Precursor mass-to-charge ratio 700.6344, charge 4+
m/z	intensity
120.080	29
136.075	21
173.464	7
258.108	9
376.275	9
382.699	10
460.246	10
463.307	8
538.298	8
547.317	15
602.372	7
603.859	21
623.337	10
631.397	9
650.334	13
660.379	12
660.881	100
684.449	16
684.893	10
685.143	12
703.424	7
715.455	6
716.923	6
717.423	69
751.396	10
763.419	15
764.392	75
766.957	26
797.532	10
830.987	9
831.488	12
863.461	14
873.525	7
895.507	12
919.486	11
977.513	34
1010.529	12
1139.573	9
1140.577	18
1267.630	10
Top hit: [TMT6plex]-K[TMT6plex]DEVYLNLVQEFVPETVYR
Reliability: secure
Molecular formula: C124[13C]8H205N27[15N]2O37; Calculated mass: 2798.5260 Da; Explained intensity: 67%; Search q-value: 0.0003; Organism: Chaetomium thermophilum; Neutral mass: 2798.508 Da
Labelled peaks:
| m/z | ion |
|---|---|
| 120.080 | imm. F |
| 136.075 | imm. Y |
| 258.108 | internal QE |
| 382.699 | y6++ |
| 538.298 | y4 |
| 547.317 | b5++ |
| 603.859 | b6++ |
| 660.881 | b7++ |
| 684.449 | b2-H2O |
| 717.423 | b8++ |
| 764.392 | y6 |
| 766.957 | b9++ |
| 830.987 | b10++ |
| 831.488 | b3 |
| 863.461 | y7 |
| 895.507 | b11++ |
| 1010.529 | y8 |
| 1139.573 | y9 |
| 1267.630 | y10 |

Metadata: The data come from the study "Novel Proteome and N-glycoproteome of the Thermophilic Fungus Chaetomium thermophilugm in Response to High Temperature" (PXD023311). Taxon: Thermochaetoides thermophila. Experimental condition: strain: CGMCC 3.17990; material: mycelium; medium: CCM medium; time: 3 days growth; temperature: 30, 50 and 55 °C mixed in one TMT set; fraction: 8. Proteolytic enzyme: trypsin. Precursors were fragmented using HCD; instrument: Q Exactive Plus.